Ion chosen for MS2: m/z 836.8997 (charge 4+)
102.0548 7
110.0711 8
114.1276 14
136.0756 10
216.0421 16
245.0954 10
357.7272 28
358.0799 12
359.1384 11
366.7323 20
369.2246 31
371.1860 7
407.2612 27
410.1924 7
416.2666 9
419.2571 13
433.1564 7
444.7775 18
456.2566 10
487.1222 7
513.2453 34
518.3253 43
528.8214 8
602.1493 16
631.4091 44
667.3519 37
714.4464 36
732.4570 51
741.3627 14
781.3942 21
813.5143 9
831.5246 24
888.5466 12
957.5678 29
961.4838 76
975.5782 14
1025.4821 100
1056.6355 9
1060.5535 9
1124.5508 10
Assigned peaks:
| m/z | ion |
|---|---|
| 369.2246 | y3 +PPR |
| 456.2566 | y4 +S |
| 667.3519 | y6 +PN |
| 781.3942 | y7 +N |
| 1025.4821 | y9 +PM[Oxidation] |
| 513.2453 | y9 2+ |
| 1124.5508 | y10 +V |
| 419.2571 | b1 +[TMTpro]-N |
| 518.3253 | b2 +V |
| 631.4091 | b3 +L |
| 732.4570 | b4 +T |
| 831.5246 | b5 +V |
| 888.5466 | b6 +G |
| 975.5782 | b7 +S |
| 961.4838 | y9-CH4SO |
| 1060.5535 | y10-CH4SO |
| 714.4464 | b4-H2O |
| 813.5143 | b5-H2O |
| 957.5678 | b7-H2O |
| 1056.6355 | b8-H2O |
| 245.0954 | int PM[Oxidation] |
| 358.0799 | int NY[Phospho] |
| 359.1384 | int PM[Oxidation]N |
| 433.1564 | int SSEE |
| 487.1222 | int ENY[Phospho] |
| 602.1493 | int DENY[Phospho] |
| 102.0548 | imm(E) |
| 136.0756 | imm(Y) |
| 216.0421 | imm(Y(ph)) |
Top hit: [TMTpro]-NVLTVGSVSSEELDENY[Phospho]VPM[Oxidation]NPNSPPR (prob. 0.45) / [TMTpro]-NVLTVGSVSS[Phospho]EELDENYVPM[Oxidation]NPNSPPR (prob. 0.25) / [TMTpro]-NVLTVGSVS[Phospho]SEELDENYVPM[Oxidation]NPNSPPR (prob. 0.20) / [TMTpro]-NVLTVGS[Phospho]VSSEELDENYVPM[Oxidation]NPNSPPR (prob. 0.05)
These differ only in where the modification sits.
From protein: GRB2-associated-binding protein 1 (GAB1, Q13480) | Residues: 431-457 | Taxon: Homo sapiens

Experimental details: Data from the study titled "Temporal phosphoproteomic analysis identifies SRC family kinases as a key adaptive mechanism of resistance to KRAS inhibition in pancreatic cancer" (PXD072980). The origin of the sample is Homo sapiens. The study asks how KRAS-mutant pancreatic cancer cells adapt to (K)RAS inhibitors, using temporal phosphotyrosine profiling after treatment of cell lines and patient-derived models. Treatment time points are multiplexed with TMT, so each run holds several conditions of one model. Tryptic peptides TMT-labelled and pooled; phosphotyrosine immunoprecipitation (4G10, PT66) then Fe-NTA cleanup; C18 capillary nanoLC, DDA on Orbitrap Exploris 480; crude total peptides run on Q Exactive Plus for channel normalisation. Experimental condition: strain: Panc 04.03; material: pancreatic cancer cells. Protease for the digest: trypsin. The measurements used Orbitrap Exploris 480 as the mass spectrometer and HCD for fragmentation.